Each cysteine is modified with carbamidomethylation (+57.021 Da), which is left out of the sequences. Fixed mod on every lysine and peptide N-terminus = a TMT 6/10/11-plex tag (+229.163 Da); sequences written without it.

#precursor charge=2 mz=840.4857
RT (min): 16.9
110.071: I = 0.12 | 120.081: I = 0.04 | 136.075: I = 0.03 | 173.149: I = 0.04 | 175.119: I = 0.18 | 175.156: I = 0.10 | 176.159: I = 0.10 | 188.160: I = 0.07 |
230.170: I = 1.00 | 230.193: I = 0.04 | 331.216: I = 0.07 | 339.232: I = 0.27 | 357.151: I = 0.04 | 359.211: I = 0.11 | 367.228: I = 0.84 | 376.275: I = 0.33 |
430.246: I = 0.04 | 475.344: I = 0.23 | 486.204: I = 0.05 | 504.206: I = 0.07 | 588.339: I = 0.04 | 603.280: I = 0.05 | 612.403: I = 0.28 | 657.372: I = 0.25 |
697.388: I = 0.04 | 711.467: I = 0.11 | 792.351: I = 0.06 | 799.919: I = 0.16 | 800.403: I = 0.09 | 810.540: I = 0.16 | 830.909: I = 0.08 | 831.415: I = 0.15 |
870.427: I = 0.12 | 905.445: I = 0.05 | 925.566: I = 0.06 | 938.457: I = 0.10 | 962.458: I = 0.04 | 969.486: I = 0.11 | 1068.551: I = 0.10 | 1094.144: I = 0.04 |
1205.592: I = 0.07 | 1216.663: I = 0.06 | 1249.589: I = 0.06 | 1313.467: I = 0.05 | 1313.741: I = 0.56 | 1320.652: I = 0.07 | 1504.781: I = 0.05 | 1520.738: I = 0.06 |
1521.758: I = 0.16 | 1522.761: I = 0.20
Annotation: 110.071 -> imm H | 120.081 -> imm F | 230.170 -> tag ion | 339.232 -> a1 | 367.228 -> b1 | 376.275 -> y1 | 475.344 -> y2 | 504.206 -> internal PGSFD | 603.280 -> internal PGSFDV | 612.403 -> y3 | 657.372 -> y10^2 | 711.467 -> y4 | 810.540 -> y5 | 870.427 -> b6 | 925.566 -> y6 | 969.486 -> b7 | 1068.551 -> b8 | 1313.741 -> y10
Match: HPGSFDVVHVK [very high, 99%]
PTMs: only the fixed ones; Chemical formula: C72[13C]8H124N18[15N]2O19; Calculated mass: 1678.9561 Da; Precursor mass error: +0.5 ppm; Intensity explained: 65%; Bond coverage: 7 of 10; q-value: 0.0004; Stretches of unproven order: P2-F5

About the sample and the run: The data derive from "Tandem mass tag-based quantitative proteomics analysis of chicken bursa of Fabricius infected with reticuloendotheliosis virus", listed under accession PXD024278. Taxon: Gallus gallus. Experimental condition: strain: specific-pathogen-free chicken; material: bursa of Fabricius; fraction: 5. Digested with trypsin. Spectra were acquired by HCD fragmentation; the instrument was Q Exactive Plus.